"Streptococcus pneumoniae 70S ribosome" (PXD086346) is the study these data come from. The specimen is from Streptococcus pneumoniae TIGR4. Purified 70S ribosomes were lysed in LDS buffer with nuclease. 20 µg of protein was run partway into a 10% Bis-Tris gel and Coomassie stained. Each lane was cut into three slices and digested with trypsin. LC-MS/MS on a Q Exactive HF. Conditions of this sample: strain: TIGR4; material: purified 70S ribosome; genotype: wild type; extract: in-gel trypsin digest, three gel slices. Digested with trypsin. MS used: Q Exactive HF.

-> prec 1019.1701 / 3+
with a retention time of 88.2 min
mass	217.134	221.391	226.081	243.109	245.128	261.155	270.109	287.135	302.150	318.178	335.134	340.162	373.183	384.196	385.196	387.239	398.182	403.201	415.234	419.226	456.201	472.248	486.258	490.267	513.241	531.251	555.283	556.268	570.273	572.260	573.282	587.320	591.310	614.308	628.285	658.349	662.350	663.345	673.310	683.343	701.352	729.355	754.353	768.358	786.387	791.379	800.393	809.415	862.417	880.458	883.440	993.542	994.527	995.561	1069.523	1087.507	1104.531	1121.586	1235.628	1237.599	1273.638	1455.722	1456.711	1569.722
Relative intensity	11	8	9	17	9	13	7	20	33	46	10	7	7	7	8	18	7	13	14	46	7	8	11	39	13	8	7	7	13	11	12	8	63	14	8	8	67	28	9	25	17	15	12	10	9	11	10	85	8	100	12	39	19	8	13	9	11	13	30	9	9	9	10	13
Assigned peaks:
* 261.155 = y(3)
* 318.178 = y(4)
* 419.226 = y(5)
* 490.267 = y(6)
* 591.310 = y(7)
* 662.350 = y(8)
* 809.415 = y(9)
* 880.458 = y(10)
* 993.542 = y(11)
* 1121.586 = y(12)
* 1235.628 = y(13)
* 1455.722 = y(15)
* 287.135 = b(3)
* 531.251 = b(5)
* 701.352 = b(7)
* 472.248 = y(6)-H2O
* 1069.523 = y(21)-H2O^2
* 270.109 = b(3)-NH3
* 513.241 = b(5)-H2O
* 570.273 = b(6)-H2O
* 683.343 = b(7)-H2O
* 883.440 = b(10)-NH3
* 217.134 = int. PF-CO
* 243.109 = int. NQ
* 245.128 = int. PF
* 302.150 = int. PFG
* 335.134 = int. NGY
* 403.201 = int. TPFG
* 415.234 = int. PFGI
Peptide call: GQTPFGIAGADAWTLNGYNQLAFATATGGGK (99%)
Mods: none
Theoretical neutral mass: 3054.4835 Da
Precursor mass error: +1.6 ppm
Share of listed intensity explained: 68%
Backbone bonds with an ion: 15 of 30
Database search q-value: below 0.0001
From protein: Sugar ABC transporter, sugar-binding protein (rafE, A0A0H2URJ7)
Precursor neutral mass: 3054.488 Da
Residues the ladder does not order: G1-T3, P4-F5, G6-I7, A8-N16, G17-Y18, G29-K31